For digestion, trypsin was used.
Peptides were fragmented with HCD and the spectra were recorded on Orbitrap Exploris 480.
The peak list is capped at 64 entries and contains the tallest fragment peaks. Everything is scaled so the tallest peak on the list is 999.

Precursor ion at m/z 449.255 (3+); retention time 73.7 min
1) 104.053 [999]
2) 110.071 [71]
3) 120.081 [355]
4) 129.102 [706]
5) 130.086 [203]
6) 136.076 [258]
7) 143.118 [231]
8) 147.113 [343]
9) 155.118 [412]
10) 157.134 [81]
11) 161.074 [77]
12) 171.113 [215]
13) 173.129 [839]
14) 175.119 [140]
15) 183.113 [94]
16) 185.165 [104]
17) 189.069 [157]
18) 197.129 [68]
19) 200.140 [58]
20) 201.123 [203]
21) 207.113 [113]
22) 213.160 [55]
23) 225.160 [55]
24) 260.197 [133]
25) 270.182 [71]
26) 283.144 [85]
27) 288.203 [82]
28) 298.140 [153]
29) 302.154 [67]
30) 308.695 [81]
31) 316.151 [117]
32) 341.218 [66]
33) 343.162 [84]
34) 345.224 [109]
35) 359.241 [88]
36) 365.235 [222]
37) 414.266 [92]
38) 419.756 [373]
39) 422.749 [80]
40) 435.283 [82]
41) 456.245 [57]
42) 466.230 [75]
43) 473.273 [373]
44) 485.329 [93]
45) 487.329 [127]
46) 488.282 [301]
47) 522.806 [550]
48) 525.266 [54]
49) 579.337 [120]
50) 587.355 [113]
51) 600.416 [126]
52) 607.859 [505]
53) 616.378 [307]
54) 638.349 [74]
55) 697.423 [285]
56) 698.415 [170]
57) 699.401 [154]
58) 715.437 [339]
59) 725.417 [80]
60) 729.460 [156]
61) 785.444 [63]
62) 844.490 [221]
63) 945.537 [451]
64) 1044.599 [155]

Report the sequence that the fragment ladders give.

With m/z 449.255 and charge 3+, the precursor has a neutral mass of 1344.743 Da.

y ions in order from the C-terminus, measured from water plus a proton (19.018):
y1 175.119: +156.101 = R
y2 288.203: +113.084 = L/I
y3 359.241: +71.038 = A
y4 488.282: +129.041 = E
y5 616.378: +128.096 = K
y6 729.460: +113.082 = L/I
y7 844.490: +115.030 = D
y8 945.537: +101.047 = T
y9 1044.599: +99.062 = V
Mass difference, last y ion to MH+: 301.15 = a gap, not read here

b ions in order from the N-terminus, measured from a proton (1.007):
b2 189.069: +188.062 = a mass that would fit G + M, or S + T
b3 302.154: +113.085 = L/I

What the steps support is [gap 188.062]LVTDLKEALR; they leave the rest open. L is written for L/I.

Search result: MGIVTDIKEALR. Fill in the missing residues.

188.062: MG, 188.062 by calculation
Peptide mass: 1344.744 Da (calculated).

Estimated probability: 99%
Fragment matches: 175.119 [y1]; 288.203 [y2]; 359.241 [y3]; 488.282 [y4]; 616.378 [y5]; 308.695 [y5++]; 729.460 [y6]; 365.235 [y6++]; 844.490 [y7]; 422.749 [y7++]; 945.537 [y8]; 473.273 [y8++]; 1044.599 [y9]; 522.806 [y9++]; 607.859 [y11++]; 189.069 [b2]; 302.154 [b3]; 161.074 [a2]; 143.118 [internal GI-CO]; 171.113 [internal GI]; 173.129 [internal VT-CO]; 183.113 [internal VT-H2O]; 185.165 [internal IV-CO]; 201.123 [internal VT]; 213.160 [internal IV]; 270.182 [internal GIV]; 298.140 [internal VTD-H2O]; 316.151 [internal VTD]; 104.053 [imm M]